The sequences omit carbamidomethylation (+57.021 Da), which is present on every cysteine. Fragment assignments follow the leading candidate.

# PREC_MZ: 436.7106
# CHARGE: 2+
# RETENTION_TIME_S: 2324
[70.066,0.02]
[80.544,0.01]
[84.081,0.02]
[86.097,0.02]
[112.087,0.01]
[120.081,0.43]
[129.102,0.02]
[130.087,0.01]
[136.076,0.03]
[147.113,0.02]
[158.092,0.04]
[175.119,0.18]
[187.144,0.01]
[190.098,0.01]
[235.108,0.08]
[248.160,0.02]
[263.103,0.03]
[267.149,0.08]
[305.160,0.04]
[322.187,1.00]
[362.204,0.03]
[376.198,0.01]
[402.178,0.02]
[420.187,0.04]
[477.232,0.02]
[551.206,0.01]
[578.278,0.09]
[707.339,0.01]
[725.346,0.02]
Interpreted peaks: y1 +K at 147.113; y2 +T at 248.160; y3 +N at 362.204; y4 +D at 477.232; y5 +T at 578.278; y6 +F at 725.346; y1-H2O at 129.102; y1-NH3 at 130.087; y6-H2O at 707.339; a2 at 267.149; immonium K-NH3 at 84.081; immonium F at 120.081
Potential peptides:
1. FFTDNTK	0.99
Formula: C40H57N9O13 | Calculated mass: 871.4076 Da | Error: -1.1 ppm | Intensity explained: 33% | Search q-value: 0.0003 | Protein's organism: Segatella baroniae | Residues whose order the peaks leave open: none

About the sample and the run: Source organism: Segatella baroniae B14. Sample conditions: strain: B14; material: cells; medium: M2-B. The enzyme used for digestion was trypsin. Instrument = Q Exactive HF; fragmentation = HCD.